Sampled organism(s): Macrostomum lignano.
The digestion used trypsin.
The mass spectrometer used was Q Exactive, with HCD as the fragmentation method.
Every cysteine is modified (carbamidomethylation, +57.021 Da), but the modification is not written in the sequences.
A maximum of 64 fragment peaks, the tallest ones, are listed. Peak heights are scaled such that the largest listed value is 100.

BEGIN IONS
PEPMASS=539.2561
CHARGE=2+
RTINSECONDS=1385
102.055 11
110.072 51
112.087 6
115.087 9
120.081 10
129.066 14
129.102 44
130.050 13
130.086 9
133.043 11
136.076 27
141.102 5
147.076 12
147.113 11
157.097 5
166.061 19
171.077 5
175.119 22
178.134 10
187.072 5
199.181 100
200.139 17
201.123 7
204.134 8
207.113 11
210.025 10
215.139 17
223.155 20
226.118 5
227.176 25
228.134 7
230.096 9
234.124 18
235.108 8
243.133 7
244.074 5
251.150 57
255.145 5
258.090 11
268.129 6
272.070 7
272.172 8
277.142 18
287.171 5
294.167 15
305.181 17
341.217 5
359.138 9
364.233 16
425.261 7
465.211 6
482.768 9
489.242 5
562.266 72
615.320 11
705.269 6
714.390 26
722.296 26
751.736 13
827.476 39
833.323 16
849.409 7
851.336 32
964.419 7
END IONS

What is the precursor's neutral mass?
Mass (neutral) 1076.498 Da, computed as (m/z − 1.00728) × 2.

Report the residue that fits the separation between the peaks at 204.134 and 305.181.
Delta = 101.047; match: threonine (T) (residue mass 101.048).

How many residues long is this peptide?
It has 9 residues.

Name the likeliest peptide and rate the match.
LLECPCTGK
How sure: 99%

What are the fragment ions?
- imm. E, 102.055
- y1-H2O, 129.102
- y1-NH3, 130.086
- imm. C(cam), 133.043
- y1, 147.113
- a2, 199.181
- y2, 204.134
- b2, 227.176
- y3-H2O, 287.171
- y3, 305.181
- internal-PCT, 359.138
- y4, 465.211
- y5, 562.266
- y6-NH3, 705.269
- y6, 722.296
- y7-H2O, 833.323
- y7, 851.336
- y8, 964.419